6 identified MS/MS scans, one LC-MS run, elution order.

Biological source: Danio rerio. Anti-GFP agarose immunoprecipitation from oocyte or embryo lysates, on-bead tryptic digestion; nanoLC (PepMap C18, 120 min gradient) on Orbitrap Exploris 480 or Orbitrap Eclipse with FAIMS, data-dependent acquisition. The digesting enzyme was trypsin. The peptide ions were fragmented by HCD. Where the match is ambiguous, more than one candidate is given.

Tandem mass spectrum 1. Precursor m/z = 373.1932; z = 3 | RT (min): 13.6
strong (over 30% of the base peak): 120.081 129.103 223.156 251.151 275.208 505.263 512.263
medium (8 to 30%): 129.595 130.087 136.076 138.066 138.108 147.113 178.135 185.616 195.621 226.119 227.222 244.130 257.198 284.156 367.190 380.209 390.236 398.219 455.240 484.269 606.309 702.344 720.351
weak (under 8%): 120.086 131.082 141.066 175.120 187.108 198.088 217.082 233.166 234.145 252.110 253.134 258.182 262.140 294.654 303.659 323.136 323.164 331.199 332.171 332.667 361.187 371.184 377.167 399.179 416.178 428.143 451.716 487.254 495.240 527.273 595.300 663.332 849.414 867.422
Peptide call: HIFGGTDDKK (confident)
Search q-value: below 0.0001 | Species: Danio rerio
Interpreted peaks: imm(F) at 120.081; y(1)-H2O at 129.103; y(2)-NH3^2 at 129.595; y(1)-NH3 at 130.087; y(2)^2 at 138.108; y(1) at 147.113; y(3)-NH3^2 at 187.108; y(3)^2 at 195.621; int. TD at 217.082; a(2) at 223.156; y(4)-H2O^2 at 244.130; b(2) at 251.151; y(4)^2 at 253.134; y(2)-H2O at 257.198; y(2)-NH3 at 258.182; y(2) at 275.208; y(5)-H2O^2 at 294.654; y(5)^2 at 303.659; y(6)-H2O^2 at 323.164; y(6)^2 at 332.171; parent-H2O^3 at 367.190; b(3)-H2O at 380.209; y(3) at 390.236; b(3) at 398.219; b(4) at 455.240; a(5) at 484.269; y(4)-H2O at 487.254; y(4) at 505.263; b(5) at 512.263; b(6)-H2O at 595.300; y(5) at 606.309; y(6) at 663.332; y(7)-H2O at 702.344; y(7) at 720.351; y(8)-H2O at 849.414; y(8) at 867.422

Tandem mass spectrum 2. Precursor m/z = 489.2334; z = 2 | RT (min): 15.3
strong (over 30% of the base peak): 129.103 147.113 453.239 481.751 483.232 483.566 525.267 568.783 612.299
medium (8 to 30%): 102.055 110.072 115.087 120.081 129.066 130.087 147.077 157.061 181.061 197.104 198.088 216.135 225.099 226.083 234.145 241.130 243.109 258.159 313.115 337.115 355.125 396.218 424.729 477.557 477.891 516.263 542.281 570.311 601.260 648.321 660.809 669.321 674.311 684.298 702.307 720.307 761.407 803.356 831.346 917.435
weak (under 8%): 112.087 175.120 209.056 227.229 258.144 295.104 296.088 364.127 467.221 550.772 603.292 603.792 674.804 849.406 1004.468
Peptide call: TRPPC[+45.9877]TEK (fairly confident)
Species: Danio rerio
Interpreted peaks: imm(E) at 102.055; imm(R-NH3) at 112.087; y(1)-H2O at 129.103; y(1)-NH3 at 130.087; y(1) at 147.113; b(2)-NH3 at 241.130; y(2)-H2O at 258.144; b(2) at 258.159; b(5) at 601.260; a(6) at 674.311; b(6)-H2O at 684.298; b(6) at 702.307; y(6) at 720.307; a(7) at 803.356; b(7) at 831.346

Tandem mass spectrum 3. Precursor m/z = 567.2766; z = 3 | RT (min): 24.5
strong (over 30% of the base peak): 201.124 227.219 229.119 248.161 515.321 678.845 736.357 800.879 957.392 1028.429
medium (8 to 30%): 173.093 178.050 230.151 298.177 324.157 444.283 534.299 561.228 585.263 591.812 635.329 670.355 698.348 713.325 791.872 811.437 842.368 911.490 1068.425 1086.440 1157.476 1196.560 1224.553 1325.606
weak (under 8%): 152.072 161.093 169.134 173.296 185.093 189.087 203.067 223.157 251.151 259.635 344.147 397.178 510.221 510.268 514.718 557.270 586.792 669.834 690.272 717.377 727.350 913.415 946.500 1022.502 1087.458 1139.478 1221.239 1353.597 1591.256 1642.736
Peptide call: VEDSSDRPPSDAPVTK (confident)
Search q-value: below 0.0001 | Species: Danio rerio
Interpreted peaks: int. PS at 185.093; a(2) at 201.124; int. DS at 203.067; b(2) at 229.119; y(2)-H2O at 230.151; y(2) at 248.161; int. PVT at 298.177; b(3) at 344.147; y(4) at 444.283; y(5) at 515.321; y(10)^2 at 534.299; y(11)^2 at 591.812; y(12)^2 at 635.329; y(13)-H2O^2 at 669.834; y(13)^2 at 678.845; y(7) at 717.377; y(14)-H2O^2 at 727.350; y(14)^2 at 736.357; y(15)-H2O^2 at 791.872; y(15)^2 at 800.879; y(9) at 911.490; a(13) at 1325.606; b(13) at 1353.597

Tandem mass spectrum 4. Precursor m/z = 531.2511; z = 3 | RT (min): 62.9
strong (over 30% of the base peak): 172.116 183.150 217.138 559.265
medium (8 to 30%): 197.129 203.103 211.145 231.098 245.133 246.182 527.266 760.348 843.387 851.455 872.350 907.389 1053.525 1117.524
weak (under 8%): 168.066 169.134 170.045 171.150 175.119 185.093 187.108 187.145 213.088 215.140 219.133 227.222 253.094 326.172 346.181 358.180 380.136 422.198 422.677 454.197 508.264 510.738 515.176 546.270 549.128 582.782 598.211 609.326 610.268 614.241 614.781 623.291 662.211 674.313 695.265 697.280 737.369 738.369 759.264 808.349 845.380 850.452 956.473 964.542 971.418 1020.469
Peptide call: MLTEPIM[+15.9949]HDC[+45.9877]IVK (fairly confident)
Species: Danio rerio
Interpreted peaks: a(2) at 217.138; b(2) at 245.133; y(2) at 246.182; b(3) at 346.181; int. PIM[+15.9949] at 358.180; y(7)-CH4SO^2 at 422.198; y(7)^2 at 454.197; y(4) at 508.264; y(8)^2 at 510.738; int. HDC[+45.9877]I at 515.176; y(9)-CH4SO^2 at 527.266; int. M[+15.9949]HDC[+45.9877] at 549.128; y(9)^2 at 559.265; int. PIM[+15.9949]HD at 610.268; y(10)-H2O^2 at 614.781; y(5) at 623.291; y(11)^2 at 674.313; int. PIM[+15.9949]HDC[+45.9877] at 759.264; y(6) at 760.348; y(7)-CH4SO at 843.387; y(7) at 907.389; y(8)-CH4SO at 956.473; y(8) at 1020.469; y(9)-CH4SO at 1053.525; y(9) at 1117.524

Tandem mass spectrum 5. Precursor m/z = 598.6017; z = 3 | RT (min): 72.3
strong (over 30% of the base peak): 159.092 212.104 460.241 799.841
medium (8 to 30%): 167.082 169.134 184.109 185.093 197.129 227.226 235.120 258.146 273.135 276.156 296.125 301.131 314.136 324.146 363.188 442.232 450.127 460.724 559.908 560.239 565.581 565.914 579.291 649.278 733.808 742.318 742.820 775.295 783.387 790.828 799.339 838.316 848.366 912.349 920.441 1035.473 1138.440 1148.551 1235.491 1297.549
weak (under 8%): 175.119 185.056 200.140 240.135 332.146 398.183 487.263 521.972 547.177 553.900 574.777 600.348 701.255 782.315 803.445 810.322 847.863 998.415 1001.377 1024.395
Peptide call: VPNWC[+45.9877]LDHWHPSEK (fairly confident)
Species: Danio rerio
Interpreted peaks: imm(W) at 159.092; int. PS-H2O at 167.082; a(2) at 169.134; int. PN-CO at 184.109; int. PS at 185.093; b(2) at 197.129; int. PN at 212.104; int. HP at 235.120; y(2)-H2O at 258.146; int. NW-CO at 273.135; y(2) at 276.156; int. PSE-H2O at 296.125; int. NW at 301.131; int. PSE at 314.136; int. HW at 324.146; y(3) at 363.188; int. PNW at 398.183; y(4)-H2O at 442.232; int. NWC[+45.9877] at 450.127; y(4) at 460.241; y(7)^2 at 460.724; int. PNWC[+45.9877] at 547.177; y(13)^3 at 565.581; y(13)^3 iso1 at 565.914; y(9)^2 at 574.777; y(5)-H2O at 579.291; y(10)^2 at 649.278; y(11)-NH3^2 at 733.808; y(11)^2 at 742.318; y(11)^2 iso1 at 742.820; int. PNWC[+45.9877]LD at 775.295; y(6) at 783.387; y(12)-NH3^2 at 790.828; y(12)^2 at 799.339; y(12)^2 iso1 at 799.841; y(13)^2 at 847.863; y(13)^2 iso1 at 848.366; y(7) at 920.441; y(8) at 1035.473; y(9) at 1148.551; y(10) at 1297.549

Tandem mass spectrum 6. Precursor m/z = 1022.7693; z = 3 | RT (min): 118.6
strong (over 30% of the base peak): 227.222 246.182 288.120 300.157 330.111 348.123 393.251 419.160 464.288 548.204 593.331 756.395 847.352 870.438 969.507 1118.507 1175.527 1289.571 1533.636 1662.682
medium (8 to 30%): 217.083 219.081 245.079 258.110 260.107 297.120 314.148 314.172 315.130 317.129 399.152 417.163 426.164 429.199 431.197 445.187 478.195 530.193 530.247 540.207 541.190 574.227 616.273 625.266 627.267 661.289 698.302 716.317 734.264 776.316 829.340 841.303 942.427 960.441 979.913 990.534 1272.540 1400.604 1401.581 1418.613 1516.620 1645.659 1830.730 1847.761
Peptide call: MSEAEIDALMQGQEDENGC[+45.9877]VNYEAFVK (fairly confident)
Species: Danio rerio
Interpreted peaks: int. SE at 217.083; b(2) at 219.081; int. ED at 245.079; y(2) at 246.182; int. QE at 258.110; int. MQ at 260.107; int. SEA at 288.120; int. GQE-H2O at 297.120; int. IDA at 300.157; int. QGQ at 314.148; int. AEI at 314.172; int. GQE at 315.130; int. MQG at 317.129; b(3)-H2O at 330.111; b(3) at 348.123; y(3) at 393.251; int. SEAE at 417.163; b(4) at 419.160; int. AEID at 429.199; int. DALM at 431.197; int. MQGQ at 445.187; y(4) at 464.288; int. NYEA at 478.195; b(5)-H2O at 530.193; b(5) at 548.204; y(5) at 593.331; b(6) at 661.289; y(6) at 756.395; b(7) at 776.316; b(8)-H2O at 829.340; b(8) at 847.352; y(7) at 870.438; b(9)-H2O at 942.427; b(9) at 960.441; y(8) at 969.507; y(9) at 1118.507; y(10) at 1175.527; y(11)-NH3 at 1272.540; y(11) at 1289.571; y(12)-H2O at 1400.604; y(12)-NH3 at 1401.581; y(12) at 1418.613; y(14)-NH3 at 1645.659; y(14) at 1662.682; y(16)-NH3 at 1830.730; y(16) at 1847.761